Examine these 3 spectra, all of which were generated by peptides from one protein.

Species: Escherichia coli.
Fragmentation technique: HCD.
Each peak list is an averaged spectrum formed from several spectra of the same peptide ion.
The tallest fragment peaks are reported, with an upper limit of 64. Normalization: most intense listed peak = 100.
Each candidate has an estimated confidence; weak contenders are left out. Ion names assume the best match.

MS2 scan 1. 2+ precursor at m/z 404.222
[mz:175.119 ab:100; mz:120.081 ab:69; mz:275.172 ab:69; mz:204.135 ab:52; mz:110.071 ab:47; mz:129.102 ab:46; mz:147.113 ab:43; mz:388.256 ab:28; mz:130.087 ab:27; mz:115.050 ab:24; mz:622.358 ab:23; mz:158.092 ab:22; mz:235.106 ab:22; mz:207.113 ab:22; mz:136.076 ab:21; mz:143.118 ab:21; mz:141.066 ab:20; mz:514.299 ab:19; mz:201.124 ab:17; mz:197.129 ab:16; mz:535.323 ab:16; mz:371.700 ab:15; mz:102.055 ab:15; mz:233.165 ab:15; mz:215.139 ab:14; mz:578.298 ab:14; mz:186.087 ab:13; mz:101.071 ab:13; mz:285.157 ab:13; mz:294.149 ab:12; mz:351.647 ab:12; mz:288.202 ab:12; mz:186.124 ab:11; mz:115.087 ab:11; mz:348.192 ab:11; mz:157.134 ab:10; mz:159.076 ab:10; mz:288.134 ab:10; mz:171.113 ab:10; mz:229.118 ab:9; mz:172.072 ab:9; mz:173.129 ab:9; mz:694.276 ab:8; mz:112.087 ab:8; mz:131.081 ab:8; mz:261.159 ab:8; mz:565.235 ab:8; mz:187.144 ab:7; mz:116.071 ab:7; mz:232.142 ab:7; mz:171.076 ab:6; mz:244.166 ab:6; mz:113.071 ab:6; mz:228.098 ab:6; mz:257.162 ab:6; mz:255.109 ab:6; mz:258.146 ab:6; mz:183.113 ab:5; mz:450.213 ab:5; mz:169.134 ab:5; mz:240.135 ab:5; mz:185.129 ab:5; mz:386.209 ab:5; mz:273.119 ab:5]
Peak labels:
115.050 b2
120.081 Imm-F
129.102 y1-H2O
130.087 y1-NH3
147.113 y1
158.092 a3
186.087 b3
186.124 y2-H2O
204.135 y2
255.109 b4-H2O
257.162 y3-H2O
258.146 y3-NH3
273.119 b4
275.172 y3
348.192 internal-SFI
388.256 y4
535.323 y5
622.358 y6
Peptide matches:
- GGASFIAGK (confident, 99%)

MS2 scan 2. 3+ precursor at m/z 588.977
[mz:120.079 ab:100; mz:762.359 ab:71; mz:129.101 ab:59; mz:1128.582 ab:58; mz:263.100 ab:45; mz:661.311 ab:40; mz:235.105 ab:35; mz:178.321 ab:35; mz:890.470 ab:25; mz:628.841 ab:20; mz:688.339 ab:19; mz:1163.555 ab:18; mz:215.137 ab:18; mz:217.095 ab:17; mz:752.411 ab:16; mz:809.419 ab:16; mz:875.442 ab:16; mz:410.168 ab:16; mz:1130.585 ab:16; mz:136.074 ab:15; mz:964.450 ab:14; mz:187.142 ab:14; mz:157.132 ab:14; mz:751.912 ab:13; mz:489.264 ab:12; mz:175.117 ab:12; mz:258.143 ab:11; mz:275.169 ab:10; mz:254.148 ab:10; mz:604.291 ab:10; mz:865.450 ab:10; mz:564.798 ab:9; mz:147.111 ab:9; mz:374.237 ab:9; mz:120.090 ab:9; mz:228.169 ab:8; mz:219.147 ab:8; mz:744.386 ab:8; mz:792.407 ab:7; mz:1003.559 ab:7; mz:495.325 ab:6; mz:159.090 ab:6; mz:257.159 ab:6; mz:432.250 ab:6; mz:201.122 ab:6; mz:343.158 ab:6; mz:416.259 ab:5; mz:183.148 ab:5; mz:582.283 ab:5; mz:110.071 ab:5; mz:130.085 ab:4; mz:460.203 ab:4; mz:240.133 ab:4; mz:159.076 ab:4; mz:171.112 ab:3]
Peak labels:
120.079 Imm-F
129.101 y1-H2O
130.085 y1-NH3
147.111 y1
159.076 internal-TG
187.142 internal-IT-CO
215.137 internal-IT
228.169 internal-VK
235.105 a2
254.148 internal-PGV
257.159 y2-H2O
258.143 y2-NH3
263.100 b2
275.169 y2
343.158 internal-DVQ
374.237 y3
410.168 b3
489.264 y4
564.798 y11^2+
604.291 y5
628.841 y12^2+
661.311 y6
751.912 y14^2+
752.411 y14^2+ isotope
762.359 y7
809.419 y15^2+
875.442 y8
890.470 b8
1003.559 b9
1128.582 y11
Peptide matches:
- FDFVKPGVITGDDVQK (confident, 99%)

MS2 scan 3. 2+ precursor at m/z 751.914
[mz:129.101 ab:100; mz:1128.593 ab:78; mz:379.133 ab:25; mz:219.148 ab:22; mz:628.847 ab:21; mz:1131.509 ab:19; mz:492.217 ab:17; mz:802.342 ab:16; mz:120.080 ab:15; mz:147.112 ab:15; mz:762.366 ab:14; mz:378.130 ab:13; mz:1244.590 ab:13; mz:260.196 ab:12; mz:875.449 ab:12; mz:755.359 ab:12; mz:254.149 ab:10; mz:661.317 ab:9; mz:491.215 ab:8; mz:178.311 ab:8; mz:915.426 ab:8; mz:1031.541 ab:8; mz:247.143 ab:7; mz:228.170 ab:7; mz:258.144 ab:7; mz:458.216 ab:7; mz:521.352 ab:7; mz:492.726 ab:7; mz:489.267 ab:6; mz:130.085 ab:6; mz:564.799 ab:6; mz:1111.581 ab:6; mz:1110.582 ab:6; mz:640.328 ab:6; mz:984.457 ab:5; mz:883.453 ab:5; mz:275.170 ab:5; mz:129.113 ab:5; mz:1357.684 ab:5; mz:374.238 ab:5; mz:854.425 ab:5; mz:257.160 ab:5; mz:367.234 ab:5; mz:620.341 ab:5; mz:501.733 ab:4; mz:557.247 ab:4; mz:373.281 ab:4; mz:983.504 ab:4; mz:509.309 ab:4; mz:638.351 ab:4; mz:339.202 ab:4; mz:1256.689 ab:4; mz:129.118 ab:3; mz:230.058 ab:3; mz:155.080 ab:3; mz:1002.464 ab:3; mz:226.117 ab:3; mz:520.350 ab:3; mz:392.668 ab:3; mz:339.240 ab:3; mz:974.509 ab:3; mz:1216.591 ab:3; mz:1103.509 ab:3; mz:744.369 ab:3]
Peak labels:
120.080 Imm-F
129.101 y1-H2O
130.085 y1-NH3
147.112 y1
155.080 internal-PG
219.148 a2
228.170 internal-VK
247.143 b2
254.149 internal-PGV
257.160 y2-H2O
258.144 y2-NH3
275.170 y2
367.234 internal-PGVI
374.238 y3
489.267 y4
564.799 y11^2+
620.341 y12-NH3^2+
628.847 y12^2+
661.317 y6
762.366 y7
875.449 y8
974.509 y9
1031.541 y10
1110.582 y11-H2O
1111.581 b11-H2O
1128.593 y11
1256.689 y12
Peptide matches:
- FVKPGVITGDDVQK (confident, 99%)

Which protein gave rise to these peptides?
Fructose-bisphosphate aldolase class 2 (fbaA, P0AB71).

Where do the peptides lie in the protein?
FDFVKPGVITGDDVQK (5-20), FVKPGVITGDDVQK (7-20), GGASFIAGK (64-72).

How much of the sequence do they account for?
25 of its 359 residues (7%).